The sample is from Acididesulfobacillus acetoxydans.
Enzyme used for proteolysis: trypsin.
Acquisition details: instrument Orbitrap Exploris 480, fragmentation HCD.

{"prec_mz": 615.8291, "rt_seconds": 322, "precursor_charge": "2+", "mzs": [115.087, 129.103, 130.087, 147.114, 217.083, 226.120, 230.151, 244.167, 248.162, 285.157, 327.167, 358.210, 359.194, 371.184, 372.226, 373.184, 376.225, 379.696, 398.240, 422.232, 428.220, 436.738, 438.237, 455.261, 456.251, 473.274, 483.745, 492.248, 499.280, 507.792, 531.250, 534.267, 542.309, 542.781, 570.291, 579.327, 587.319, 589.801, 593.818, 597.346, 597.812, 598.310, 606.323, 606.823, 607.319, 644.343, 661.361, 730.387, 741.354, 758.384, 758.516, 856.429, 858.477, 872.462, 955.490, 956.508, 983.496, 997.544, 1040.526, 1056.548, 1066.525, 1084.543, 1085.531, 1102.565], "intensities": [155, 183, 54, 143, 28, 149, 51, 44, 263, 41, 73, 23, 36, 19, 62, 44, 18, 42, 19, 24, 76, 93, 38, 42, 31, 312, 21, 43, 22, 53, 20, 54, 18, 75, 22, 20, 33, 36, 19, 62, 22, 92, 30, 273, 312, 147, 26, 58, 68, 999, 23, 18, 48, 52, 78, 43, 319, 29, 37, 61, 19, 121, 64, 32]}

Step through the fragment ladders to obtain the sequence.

The precursor at m/z 615.8291 with charge 2+ has a neutral mass of 1229.644 Da.

y-ion series, C-terminus onward, starting at 19.018 (water plus a proton):
y1 147.114: +128.096 = K
y2 248.162: +101.048 = T
y3 376.225: +128.063 = Q
y4 473.274: +97.049 = P
y5 587.319: +114.045 = N
y(n) 858.477: +271.158 = a gap that this step does not resolve
Gap from the last y ion to MH+: 372.17 = possibly W + W

b fragments, read from the N-terminus, starting with one proton (1.007):
b2 217.083: +216.076 = perhaps C + L/I, or D + T, or E + S (order unknown)
b3 373.184: +156.101 = R
b5 531.250: +158.066 = perhaps A + S, or G + T (order unknown)
b6 644.343: +113.093 = L/I
b7 758.384: +114.041 = N
b9 983.496: +225.112 = perhaps P + Q (order unknown)
b10 1084.543: +101.047 = T
(MH+ - H2O) less the final b ion: 128.10 = K

So far the sequence reads (216.076 Da)R(158.066 Da)LNPQTK, with masses in place of the unread parts. L = Leu or Ile.

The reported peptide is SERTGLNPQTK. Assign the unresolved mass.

Gap 216.076 -> SE (216.075)
Gap 158.066 -> TG (158.069)
Whole peptide: calculated 1229.636 Da, measured 1229.644.

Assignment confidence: almost certain
Peak annotations: 758.384 b7, 983.496 b9, 607.319 precursor-NH3^2, 473.274 y4, 606.823 precursor-H2O^2, 248.162 y2, 129.103 y1-H2O, 226.120 internal PQ, 644.343 b6, 147.114 y1, 1084.543 b10, 428.220 b8^2, 542.781 b10^2, 327.167 internal PQT, 741.354 b7-NH3, 1056.548 a10, 730.387 a7, 534.267 b10-NH3^2, 130.087 y1-NH3, 507.792 y9^2, 230.151 y2-H2O, 858.477 y8, 373.184 b3, 492.248 b9^2, 455.261 y4-H2O, 379.696 b7^2, 285.157 y5-H2O^2, 359.194 y3-NH3, 587.319 y5, 456.251 y4-NH3, 997.544 y9-NH3, 217.083 b2, 358.210 y3-H2O, 499.280 y9-NH3^2, 570.291 y5-NH3, 531.250 b5, 371.184 b7-NH3^2, 1066.525 b10-H2O, 376.225 y3